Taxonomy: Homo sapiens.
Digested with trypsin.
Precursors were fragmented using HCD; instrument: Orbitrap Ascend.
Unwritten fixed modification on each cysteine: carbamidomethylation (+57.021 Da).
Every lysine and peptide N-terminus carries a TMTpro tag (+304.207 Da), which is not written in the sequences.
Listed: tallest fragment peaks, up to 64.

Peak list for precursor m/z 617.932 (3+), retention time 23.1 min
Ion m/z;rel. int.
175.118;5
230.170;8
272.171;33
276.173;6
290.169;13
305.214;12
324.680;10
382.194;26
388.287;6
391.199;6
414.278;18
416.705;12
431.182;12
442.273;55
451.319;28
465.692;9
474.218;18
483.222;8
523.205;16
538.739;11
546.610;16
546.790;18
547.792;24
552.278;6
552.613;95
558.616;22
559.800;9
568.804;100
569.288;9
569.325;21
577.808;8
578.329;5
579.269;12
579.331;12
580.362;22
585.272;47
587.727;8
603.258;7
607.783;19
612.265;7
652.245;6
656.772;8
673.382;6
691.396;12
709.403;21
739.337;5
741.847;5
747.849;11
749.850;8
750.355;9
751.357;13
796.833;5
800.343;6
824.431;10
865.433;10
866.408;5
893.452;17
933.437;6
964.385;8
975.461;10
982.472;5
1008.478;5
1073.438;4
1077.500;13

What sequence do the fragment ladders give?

A neutral mass of 1850.774 Da follows from the precursor at m/z 617.932 with charge 3+.

y ladder, starting at 19.018 for water plus a proton, read from the C-terminus:
y1 451.319: +432.301 = K(+304.21)
y2 580.362: +129.043 = E
y3 709.403: +129.041 = E
y4 824.431: +115.028 = D
From the last y ion up to MH+: 1027.35 = a gap of unknown composition

The b series goes from the N-terminus, and its starting value is a proton (1.007):
b1 442.273: +441.266 = H with the terminal +304.21
b2 579.331: +137.058 = H

Between the cleavages of b 579.331 and y 824.431, by the precursor mass: 449.03 = a gap of unknown composition

Sequence with mass gaps: HH[449.03 Da]DEEK.

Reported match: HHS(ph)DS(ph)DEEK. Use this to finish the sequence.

S(ph)DS(ph) accounts for the 449.03 gap (calc. 449.024).
Whole peptide: calculated 1850.773 Da, measured 1850.774.

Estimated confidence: very high
What each peak is: 290.169 (b(2)++); 305.214 (cleaved tag); 324.680 (b(3)-H3PO4++); 382.194 (b(4)-H3PO4++); 414.278 (a(1)+); 431.182 (b(4)++); 442.273 (b(1)+); 451.319 (y(1)+); 465.692 (b(5)-H3PO4++); 523.205 (b(6)-H3PO4++); 579.331 (b(2)+); 580.362 (y(2)+); 585.272 (precursor-H3PO4+++); 587.727 (b(7)-H3PO4++); 652.245 (b(8)-H3PO4++); 656.772 (y(8)-H3PO4++); 691.396 (y(3)-H2O+); 709.403 (y(3)+); 824.431 (y(4)+); 893.452 (y(5)-H3PO4+); 1008.478 (y(6)-H3PO4+)